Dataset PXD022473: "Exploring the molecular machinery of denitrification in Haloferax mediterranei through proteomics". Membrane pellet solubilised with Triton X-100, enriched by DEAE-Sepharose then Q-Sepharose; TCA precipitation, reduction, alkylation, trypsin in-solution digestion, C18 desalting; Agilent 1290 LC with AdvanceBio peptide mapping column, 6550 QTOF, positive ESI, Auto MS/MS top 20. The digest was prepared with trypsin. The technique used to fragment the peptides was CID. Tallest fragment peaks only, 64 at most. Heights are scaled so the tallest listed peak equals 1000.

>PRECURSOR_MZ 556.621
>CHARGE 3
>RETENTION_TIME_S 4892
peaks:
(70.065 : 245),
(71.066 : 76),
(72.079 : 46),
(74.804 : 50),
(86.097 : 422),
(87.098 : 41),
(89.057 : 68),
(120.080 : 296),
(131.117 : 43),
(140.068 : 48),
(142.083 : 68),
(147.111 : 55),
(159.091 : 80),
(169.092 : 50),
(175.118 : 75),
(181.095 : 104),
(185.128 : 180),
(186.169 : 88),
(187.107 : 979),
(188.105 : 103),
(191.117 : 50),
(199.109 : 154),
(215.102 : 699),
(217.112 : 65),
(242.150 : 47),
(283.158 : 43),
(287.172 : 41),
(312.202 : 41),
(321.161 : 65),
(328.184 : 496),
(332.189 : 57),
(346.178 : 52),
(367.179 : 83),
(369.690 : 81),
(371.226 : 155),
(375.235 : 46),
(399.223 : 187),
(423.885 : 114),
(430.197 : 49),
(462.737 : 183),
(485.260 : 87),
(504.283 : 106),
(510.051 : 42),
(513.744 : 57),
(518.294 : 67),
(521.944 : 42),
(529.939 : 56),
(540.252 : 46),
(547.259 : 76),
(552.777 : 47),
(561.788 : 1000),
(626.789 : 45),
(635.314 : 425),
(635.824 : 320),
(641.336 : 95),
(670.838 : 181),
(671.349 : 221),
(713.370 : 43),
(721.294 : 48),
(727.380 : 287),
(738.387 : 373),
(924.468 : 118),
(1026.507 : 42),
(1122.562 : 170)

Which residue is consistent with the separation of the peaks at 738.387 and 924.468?
Taking the difference yields 186.081, in agreement with tryptophan (W), residue mass 186.079.

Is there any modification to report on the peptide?
None to report.

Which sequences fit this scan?
1) DVLAFPTWPHETVR: very strong, 99%

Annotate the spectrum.
m/z 70.07: P immonium
m/z 72.08: V immonium
m/z 86.10: L/I immonium
m/z 120.08: F immonium
m/z 159.09: W immonium
m/z 175.12: y1
m/z 181.10: internal-PT-H2O
m/z 185.13: internal-LA
m/z 187.11: a2
m/z 199.11: internal-PT
m/z 215.10: b2
m/z 328.18: b3
m/z 346.18: internal-FPT
m/z 371.23: a4
m/z 375.24: y3
m/z 399.22: b4
m/z 462.74: y7(2+)
m/z 485.26: y12(3+)
m/z 504.28: y4
m/z 552.78: y9-H2O(2+)
m/z 561.79: y9(2+)
m/z 635.31: y10(2+)
m/z 641.34: y5
m/z 670.84: y11(2+)
m/z 727.38: y12(2+)
m/z 738.39: y6
m/z 924.47: y7
m/z 1122.56: y9